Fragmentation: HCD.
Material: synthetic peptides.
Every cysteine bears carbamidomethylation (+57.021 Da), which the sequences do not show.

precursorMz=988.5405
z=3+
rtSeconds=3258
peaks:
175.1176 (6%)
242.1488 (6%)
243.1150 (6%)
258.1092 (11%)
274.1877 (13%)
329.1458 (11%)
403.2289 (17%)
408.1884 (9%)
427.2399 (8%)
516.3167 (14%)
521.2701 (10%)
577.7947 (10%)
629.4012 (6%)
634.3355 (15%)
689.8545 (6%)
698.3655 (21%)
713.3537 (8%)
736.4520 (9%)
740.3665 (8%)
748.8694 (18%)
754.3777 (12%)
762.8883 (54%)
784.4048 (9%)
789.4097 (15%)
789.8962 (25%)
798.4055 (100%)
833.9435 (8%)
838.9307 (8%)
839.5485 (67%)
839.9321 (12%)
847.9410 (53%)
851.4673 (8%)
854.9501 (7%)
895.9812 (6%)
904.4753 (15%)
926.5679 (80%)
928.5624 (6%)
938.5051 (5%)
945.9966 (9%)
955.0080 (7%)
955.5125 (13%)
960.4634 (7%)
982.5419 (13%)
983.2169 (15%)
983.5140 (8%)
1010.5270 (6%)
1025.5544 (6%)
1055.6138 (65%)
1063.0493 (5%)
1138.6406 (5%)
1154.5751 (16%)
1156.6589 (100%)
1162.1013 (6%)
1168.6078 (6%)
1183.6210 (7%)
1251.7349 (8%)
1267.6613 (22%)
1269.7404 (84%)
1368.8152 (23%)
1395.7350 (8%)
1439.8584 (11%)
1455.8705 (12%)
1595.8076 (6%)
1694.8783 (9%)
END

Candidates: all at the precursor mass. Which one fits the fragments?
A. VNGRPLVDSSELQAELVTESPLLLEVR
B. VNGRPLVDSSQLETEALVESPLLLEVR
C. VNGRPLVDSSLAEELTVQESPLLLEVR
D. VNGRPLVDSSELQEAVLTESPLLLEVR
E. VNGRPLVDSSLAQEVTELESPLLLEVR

Option D. The b and y ions that match come to 27 for A, 17 for B, 16 for C, 31 for D and 17 for E.

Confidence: 99%
Annotated peaks: 175.1176 y1 | 242.1488 internal-LQ | 258.1092 internal-QE | 274.1877 y2 | 329.1458 internal-QEA | 403.2289 y3 | 427.2399 b4 | 516.3167 y4 | 577.7947 b11++ | 629.4012 y5 | 634.3355 b12++ | 689.8545 b13-NH3++ | 698.3655 b13++ | 736.4520 b7 | 754.3777 b14-NH3++ | 762.8883 b14++ | 789.4097 b15-H2O++ | 789.8962 b15-NH3++ | 798.4055 b15++ | 838.9307 b16-H2O++ | 839.5485 y7 | 847.9410 b16++ | 851.4673 b8 | 895.9812 b17-NH3++ | 904.4753 b17++ | 926.5679 y8 | 938.5051 b9 | 945.9966 b18-H2O++ | 955.0080 b18++ | 955.5125 y26+++ | 982.5419 p-H2O+++ | 1010.5270 b19-H2O++ | 1025.5544 b10 | 1055.6138 y9 | 1063.0493 b20++ | 1138.6406 y10-H2O | 1154.5751 b11 | 1156.6589 y10 | 1251.7349 y11-H2O | 1267.6613 b12 | 1269.7404 y11 | 1368.8152 y12 | 1395.7350 b13 | 1439.8584 y13 | 1595.8076 b15 | 1694.8783 b16